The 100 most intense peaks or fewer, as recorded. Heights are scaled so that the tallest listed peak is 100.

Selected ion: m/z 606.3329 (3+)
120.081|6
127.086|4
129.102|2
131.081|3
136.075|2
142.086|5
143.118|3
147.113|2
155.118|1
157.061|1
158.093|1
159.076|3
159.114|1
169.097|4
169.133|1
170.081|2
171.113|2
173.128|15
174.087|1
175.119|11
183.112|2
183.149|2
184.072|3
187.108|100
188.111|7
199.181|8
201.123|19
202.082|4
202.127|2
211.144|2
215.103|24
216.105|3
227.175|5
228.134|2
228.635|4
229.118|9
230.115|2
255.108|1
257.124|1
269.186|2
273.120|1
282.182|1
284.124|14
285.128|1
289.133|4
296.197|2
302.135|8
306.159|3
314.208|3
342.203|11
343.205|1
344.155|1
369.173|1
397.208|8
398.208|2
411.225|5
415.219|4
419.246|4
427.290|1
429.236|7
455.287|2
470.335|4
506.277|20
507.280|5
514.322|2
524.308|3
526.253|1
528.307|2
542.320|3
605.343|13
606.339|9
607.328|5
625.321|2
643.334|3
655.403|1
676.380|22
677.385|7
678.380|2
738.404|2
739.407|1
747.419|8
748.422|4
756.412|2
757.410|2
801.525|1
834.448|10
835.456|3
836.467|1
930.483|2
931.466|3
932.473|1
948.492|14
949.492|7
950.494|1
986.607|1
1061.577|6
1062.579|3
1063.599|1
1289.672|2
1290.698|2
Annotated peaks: 187.108 (a2), 215.103 (b2), 676.380 (y6), 506.277 (y4), 201.123 (int. SL), 173.128 (int. SL-CO), 948.492 (y9), 284.124 (b3-H2O), 342.203 (int. LID), 175.119 (y1), 834.448 (y8), 229.118 (int. ID), 199.181 (int. LI-CO), 302.135 (b3), 747.419 (y7), 397.208 (b4-H2O), 188.111 (a2 iso1), 677.385 (y6 iso1), 949.492 (y9 iso1), 429.236 (int. SLID), 1061.577 (y10), 507.280 (y4 iso1), 227.175 (int. LI), 289.133 (y2-NH3), 415.219 (b4), 419.246 (y3), 748.422 (y7 iso1), 202.082 (int. NS), 835.456 (y8 iso1), 306.159 (y2), 931.466 (y9-NH3), 143.118 (int. AV-CO), 643.334 (b6), 159.076 (int. SA), 131.081 (int. SA-CO), 184.072 (int. NS-H2O), 1062.579 (y10 iso1), 314.208 (int. SLI), 216.105 (b2 iso1), 756.412 (b7), 930.483 (y9-H2O), 183.112 (int. SL-H2O), 171.113 (int. AV), 230.115 (int. SAA), 228.134 (int. LN), 202.127 (int. SL iso1), 528.307 (b5), 398.208 (b4-H2O iso1), 455.287 (int. LIDL), 625.321 (b6-H2O), 296.197 (int. SLI-H2O), 757.410 (b7 iso1), 738.404 (b7-H2O), 174.087 (int. NS-CO), 950.494 (y9 iso2), 285.128 (b3-H2O iso1), 739.407 (b7-H2O iso1), 836.467 (y8 iso2), 273.120 (int. NSA), 343.205 (int. LID iso1), 344.155 (int. NSAA), 158.093 (y1-NH3), 932.473 (y9-NH3 iso1), 255.108 (int. NSA-H2O)
Match: DVSLIDLLNSAAVSIMR, 0.99
Chemical formula: C78H137N21O26S; Calculated monoisotopic mass: 1815.9764 Da; Explained intensity: 81%; Bond coverage: 14 of 16; Protein match: glucuronosyltransferase (UGT1A1, A0A8V0Y848); Taxon: Gallus gallus; Precursor neutral mass: 1815.977 Da; Order not shown by the fragments: D1-V2, A12-V13

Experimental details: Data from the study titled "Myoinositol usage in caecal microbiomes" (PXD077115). Species of origin: Gallus gallus. Experimental condition: material: enrichment culture cell pellet from caecal digesta; treatment: 13C-labelled myo-inositol, 1 mM; dose: 1 mM; time: 8 hour incubation; medium: anaerobic minimal medium, 39 °C. enzyme=trypsin. The spectra come from Q Exactive HF, and fragmentation was by HCD.